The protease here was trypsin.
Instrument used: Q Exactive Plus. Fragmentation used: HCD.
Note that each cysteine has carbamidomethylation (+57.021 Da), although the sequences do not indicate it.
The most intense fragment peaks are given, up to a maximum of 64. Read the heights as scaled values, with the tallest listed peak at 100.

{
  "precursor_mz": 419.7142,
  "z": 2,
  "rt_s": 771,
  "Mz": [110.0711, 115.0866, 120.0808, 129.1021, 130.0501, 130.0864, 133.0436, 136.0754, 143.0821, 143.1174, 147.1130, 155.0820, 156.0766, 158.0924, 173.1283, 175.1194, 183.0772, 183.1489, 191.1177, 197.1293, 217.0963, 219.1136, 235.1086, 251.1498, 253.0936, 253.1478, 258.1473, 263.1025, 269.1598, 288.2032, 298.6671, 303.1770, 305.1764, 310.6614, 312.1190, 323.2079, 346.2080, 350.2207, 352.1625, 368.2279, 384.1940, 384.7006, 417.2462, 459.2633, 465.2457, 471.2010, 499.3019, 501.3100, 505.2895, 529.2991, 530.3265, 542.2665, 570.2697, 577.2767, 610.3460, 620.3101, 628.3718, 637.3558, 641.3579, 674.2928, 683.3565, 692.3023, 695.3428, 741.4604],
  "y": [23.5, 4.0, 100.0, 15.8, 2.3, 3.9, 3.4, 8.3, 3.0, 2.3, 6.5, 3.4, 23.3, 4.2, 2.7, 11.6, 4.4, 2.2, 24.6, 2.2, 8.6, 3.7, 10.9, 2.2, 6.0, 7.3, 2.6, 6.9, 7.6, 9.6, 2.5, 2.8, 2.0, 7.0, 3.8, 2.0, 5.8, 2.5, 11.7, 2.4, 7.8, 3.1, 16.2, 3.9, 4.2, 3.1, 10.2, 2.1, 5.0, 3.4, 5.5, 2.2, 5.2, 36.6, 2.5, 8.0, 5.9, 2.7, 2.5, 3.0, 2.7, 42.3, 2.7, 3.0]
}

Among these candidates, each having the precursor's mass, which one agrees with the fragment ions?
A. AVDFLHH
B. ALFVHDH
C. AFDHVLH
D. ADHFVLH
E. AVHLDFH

Select C (AFDHVLH). Matched ions (b and y): 3 for A, 3 for B, 12 for C, 8 for D and 3 for E.

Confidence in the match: 98%
Labelled peaks: 110.07 [imm H], 120.08 [imm F], 156.08 [y1], 191.12 [a2], 219.11 [b2], 235.11 [internal FD-CO], 251.15 [y2-H2O], 253.09 [internal DH], 253.15 [y4++], 263.10 [internal FD], 269.16 [y2], 310.66 [y5++], 350.22 [y3-H2O], 352.16 [internal DHV], 368.23 [y3], 384.19 [y6++], 465.25 [internal DHVL], 471.20 [b4], 505.29 [y4], 570.27 [b5], 620.31 [y5], 683.36 [b6]